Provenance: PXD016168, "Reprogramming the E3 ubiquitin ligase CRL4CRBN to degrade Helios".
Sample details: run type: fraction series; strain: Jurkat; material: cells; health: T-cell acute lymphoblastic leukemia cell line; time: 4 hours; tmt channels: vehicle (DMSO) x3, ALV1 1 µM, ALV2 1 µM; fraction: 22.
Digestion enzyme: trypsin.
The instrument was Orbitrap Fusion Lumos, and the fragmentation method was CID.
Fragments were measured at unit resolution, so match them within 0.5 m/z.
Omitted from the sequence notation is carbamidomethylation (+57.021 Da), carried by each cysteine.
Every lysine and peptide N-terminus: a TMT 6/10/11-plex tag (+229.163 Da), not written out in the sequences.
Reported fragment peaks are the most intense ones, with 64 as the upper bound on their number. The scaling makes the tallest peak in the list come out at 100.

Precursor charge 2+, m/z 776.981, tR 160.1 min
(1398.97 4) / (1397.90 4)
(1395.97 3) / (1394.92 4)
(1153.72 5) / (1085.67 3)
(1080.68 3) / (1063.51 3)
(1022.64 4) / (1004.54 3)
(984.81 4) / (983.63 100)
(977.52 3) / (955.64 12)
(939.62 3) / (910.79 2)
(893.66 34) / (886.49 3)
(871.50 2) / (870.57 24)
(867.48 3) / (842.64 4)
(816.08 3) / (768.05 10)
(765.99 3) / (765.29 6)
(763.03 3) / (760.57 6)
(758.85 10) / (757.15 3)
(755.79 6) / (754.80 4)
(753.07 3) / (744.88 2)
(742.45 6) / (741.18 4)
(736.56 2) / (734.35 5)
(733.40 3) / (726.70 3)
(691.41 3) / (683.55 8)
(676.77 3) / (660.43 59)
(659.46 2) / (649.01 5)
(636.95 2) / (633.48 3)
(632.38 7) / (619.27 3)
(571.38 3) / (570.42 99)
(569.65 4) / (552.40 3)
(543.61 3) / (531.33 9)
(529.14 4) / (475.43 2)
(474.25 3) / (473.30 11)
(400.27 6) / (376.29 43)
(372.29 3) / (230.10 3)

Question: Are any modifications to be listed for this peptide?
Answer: Nope.

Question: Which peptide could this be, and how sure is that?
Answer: GLMEPLLPPK
Probability correct: 0.99
Next best: none

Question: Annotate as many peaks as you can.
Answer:
376.29	y1
473.30	y2
570.42	y3
683.55	y4
893.66	y6
1022.64	y7
1153.72	y8
400.27	b2
531.33	b3
660.43	b4
870.57	b6
983.63	b7
1080.68	b8
552.40	y3-H2O
372.29	a2
632.38	a4
955.64	a7
768.05	p-H2O^2+
474.25	y2 isotope
571.38	y3 isotope
871.50	b6 isotope
984.81	b7 isotope